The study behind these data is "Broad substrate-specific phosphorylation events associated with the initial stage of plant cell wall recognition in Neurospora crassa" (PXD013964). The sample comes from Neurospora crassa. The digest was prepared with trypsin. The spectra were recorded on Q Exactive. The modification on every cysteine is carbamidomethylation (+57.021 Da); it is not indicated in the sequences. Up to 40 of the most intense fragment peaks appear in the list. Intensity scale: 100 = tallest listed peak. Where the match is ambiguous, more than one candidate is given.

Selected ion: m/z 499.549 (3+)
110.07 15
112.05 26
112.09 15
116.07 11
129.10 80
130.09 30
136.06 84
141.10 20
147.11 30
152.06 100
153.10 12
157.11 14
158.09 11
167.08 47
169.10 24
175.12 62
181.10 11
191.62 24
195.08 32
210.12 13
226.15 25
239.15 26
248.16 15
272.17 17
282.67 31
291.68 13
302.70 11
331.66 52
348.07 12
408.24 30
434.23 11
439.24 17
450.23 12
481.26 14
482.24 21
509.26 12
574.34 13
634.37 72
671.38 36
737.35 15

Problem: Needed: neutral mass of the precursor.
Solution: 1495.625 Da, found by subtracting 1.00728 from the m/z and multiplying the difference by 3.

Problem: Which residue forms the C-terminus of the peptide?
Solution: Lysine, symbol K.

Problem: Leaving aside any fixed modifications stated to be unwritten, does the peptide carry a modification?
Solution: Yes: phosphorylation on S3 and phosphorylation on S5.

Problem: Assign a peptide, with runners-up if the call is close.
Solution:
- RRS(+79.97)LS(+79.97)PMSTSSK (confident)

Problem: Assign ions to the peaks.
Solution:
112.09,Imm-R-NH3
129.10,y1-H2O
130.09,y1-NH3
147.11,y1
157.11,b2 2+
191.62,b3-H3PO4 2+
248.16,b4-H3PO4 2+
331.66,b5-H3PO4 2+
509.26,y5
737.35,y7

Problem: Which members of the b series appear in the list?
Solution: b2.

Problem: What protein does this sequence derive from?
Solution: Ulp1 protease (NCU00734, Q7SEE4), residues 235 to 246.